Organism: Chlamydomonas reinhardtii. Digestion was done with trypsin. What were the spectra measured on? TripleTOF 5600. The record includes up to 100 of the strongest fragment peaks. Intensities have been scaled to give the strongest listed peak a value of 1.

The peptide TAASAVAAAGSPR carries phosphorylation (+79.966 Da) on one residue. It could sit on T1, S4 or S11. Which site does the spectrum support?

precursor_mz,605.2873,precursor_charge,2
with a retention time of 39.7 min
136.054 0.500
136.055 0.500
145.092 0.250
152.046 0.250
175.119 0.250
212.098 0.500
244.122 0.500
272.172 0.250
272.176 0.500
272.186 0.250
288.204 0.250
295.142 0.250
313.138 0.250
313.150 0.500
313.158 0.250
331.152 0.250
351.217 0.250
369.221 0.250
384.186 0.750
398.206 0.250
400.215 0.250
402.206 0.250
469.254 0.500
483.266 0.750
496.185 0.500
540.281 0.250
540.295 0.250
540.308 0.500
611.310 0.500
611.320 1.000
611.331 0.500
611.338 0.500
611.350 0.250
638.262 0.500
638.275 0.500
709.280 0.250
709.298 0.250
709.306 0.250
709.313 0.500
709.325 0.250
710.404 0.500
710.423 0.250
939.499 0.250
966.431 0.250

Take b5 at 402.206, y4 at 496.185 and y6 at 638.262: this evidence fits S11 and not S4. When tested against b5 at 402.206, y4 at 496.185 and y6 at 638.262, the placement at S11 holds and the placement at T1 does not. The modification is placed on S11, which gives TAASAVAAAGS[Phospho]PR.

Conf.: 99%
Fragment ions: 384.186 = b5-H2O | 313.150 = b4-H2O | 469.254 = y5-H3PO4 | 496.185 = y4 | 611.331 = y7-H3PO4 | 638.262 = y6 | 710.404 = y8-H3PO4 | 175.119 = y1 | 272.172 = y2 | 402.206 = b5 | 540.295 = y6-H3PO4 | 709.306 = y7 | 939.499 = y11-H3PO4 | 966.431 = y10